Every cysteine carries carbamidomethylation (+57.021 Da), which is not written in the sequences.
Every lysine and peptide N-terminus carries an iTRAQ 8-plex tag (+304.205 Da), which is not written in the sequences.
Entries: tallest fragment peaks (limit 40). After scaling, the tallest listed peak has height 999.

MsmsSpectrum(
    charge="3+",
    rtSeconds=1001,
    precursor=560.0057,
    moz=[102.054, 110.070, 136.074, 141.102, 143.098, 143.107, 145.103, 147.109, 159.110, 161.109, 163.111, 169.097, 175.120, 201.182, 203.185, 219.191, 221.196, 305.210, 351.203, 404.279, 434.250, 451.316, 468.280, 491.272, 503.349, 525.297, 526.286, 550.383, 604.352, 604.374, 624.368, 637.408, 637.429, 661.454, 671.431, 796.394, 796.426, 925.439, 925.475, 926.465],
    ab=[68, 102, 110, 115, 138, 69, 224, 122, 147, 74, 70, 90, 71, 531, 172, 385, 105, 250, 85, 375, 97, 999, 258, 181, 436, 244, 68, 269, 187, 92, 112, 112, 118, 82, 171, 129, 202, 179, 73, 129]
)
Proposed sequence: EGIVGEAGPLK [99%]
Backbone bonds with an ion: 5 of 10 | Observed mass: 1676.995 Da | Order not fixed by the main ion series: V4-G8, P9-L10
Marked peaks:
451.316	y1
661.454	y3
434.250	b1
491.272	b2
604.352	b3
102.054	immonium E
305.210	tag ion

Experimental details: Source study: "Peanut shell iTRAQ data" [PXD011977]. The sample under study is from Arachis hypogaea. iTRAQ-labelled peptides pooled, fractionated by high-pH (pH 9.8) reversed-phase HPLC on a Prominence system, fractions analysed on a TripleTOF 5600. Recorded for this sample: run type: fraction series; material: shell; extract: high-pH reversed-phase peptide fraction; itraq channels: mixed treatment conditions. Protease for the digest: trypsin. Instrument = TripleTOF 5600.